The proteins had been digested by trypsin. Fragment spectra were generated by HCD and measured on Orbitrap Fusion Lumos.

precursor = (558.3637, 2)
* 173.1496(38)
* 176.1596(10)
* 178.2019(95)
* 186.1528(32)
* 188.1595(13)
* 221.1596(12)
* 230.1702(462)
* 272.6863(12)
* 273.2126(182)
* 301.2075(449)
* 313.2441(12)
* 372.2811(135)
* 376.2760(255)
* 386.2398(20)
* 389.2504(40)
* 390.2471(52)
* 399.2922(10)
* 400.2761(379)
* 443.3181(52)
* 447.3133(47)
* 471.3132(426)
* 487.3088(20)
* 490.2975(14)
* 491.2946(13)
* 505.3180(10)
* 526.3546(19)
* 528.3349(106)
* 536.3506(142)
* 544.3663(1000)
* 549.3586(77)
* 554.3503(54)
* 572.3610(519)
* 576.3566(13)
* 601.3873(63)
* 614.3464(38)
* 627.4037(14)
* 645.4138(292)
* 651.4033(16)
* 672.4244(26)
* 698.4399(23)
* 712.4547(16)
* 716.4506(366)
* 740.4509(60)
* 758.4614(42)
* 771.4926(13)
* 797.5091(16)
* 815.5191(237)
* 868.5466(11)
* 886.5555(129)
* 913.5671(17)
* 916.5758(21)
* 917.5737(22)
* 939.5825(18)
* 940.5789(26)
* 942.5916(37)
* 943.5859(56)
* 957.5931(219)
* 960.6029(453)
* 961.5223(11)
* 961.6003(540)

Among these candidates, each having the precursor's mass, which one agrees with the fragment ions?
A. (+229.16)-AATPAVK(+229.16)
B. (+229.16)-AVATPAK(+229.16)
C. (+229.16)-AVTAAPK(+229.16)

B. Matches (b and y ions) = 4 for A, 11 for B and 8 for C.

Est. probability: 0.99
What each peak is:
y3 544.3663
b4 572.3610
intact tag 230.1702
b1 301.2075
b3 471.3132
b2 400.2761
y5 716.4506
y4 645.4138
y1 376.2760
y6 815.5191
a1 273.2126
a2 372.2811
parent-H2O^2+ 549.3586
b6 740.4509
b4-H2O 554.3503
a3 443.3181
y2 447.3133
y5-H2O 698.4399
y3-H2O 526.3546
a6 712.4547
y6-H2O 797.5091
b5-H2O 651.4033
y4-H2O 627.4037